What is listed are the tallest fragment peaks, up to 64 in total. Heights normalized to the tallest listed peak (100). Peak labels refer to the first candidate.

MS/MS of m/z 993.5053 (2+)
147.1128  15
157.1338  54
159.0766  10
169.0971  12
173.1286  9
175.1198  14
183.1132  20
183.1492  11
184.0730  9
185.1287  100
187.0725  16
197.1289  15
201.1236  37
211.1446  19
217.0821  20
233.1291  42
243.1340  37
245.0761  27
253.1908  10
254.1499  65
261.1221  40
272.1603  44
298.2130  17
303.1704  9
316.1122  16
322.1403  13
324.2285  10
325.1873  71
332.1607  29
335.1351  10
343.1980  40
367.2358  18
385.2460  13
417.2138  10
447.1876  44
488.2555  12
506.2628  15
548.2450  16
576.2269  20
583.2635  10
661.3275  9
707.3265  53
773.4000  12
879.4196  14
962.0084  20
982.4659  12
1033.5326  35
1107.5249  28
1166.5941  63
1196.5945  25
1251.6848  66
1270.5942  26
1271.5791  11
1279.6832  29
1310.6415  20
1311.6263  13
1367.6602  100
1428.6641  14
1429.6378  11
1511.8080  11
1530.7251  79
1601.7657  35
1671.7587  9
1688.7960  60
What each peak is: y6 (707.3265), y9 (1033.5326), y10 (1196.5945), y11 (1310.6415), y12 (1367.6602), y13 (1530.7251), y14 (1601.7657), y15 (1688.7960), b2 (185.1287), b3 (298.2130), b4 (385.2460), b11 (1166.5941), b12 (1279.6832), y2-H2O (243.1340), y15-NH3 (1671.7587), b4-H2O (367.2358), a2 (157.1338), a12 (1251.6848), internal-SA (159.0766), internal-IS-CO (173.1286), internal-IS-H2O (183.1132), internal-IP-CO (183.1492), internal-AD (187.0725), internal-IS (201.1236), internal-IP (211.1446), internal-DE-CO (217.0821), internal-PY-CO (233.1291), internal-DE (245.0761), internal-AIS-H2O (254.1499), internal-PY (261.1221), internal-AIS (272.1603), internal-ADE (316.1122), internal-SAY (322.1403), internal-PYA (332.1607), internal-YGN (335.1351), internal-AISA (343.1980), internal-PYAD (447.1876), internal-PYADE (576.2269)
Potential peptides:
1. LAISAYGNYGRIPYADEL (99%)
PTMs: none
Elemental formula: C91H136N22O28
Theoretical neutral mass: 1984.9894 Da
Share of listed intensity explained: 77%
Backbone bonds with an ion: 10 of 17
Taxon: Caenorhabditis elegans

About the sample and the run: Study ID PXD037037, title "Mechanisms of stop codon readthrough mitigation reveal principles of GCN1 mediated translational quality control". Species listed for the study: Caenorhabditis elegans and Homo sapiens. Proteins were digested with trypsin. Spectra were acquired by HCD fragmentation; the instrument was Q Exactive HF.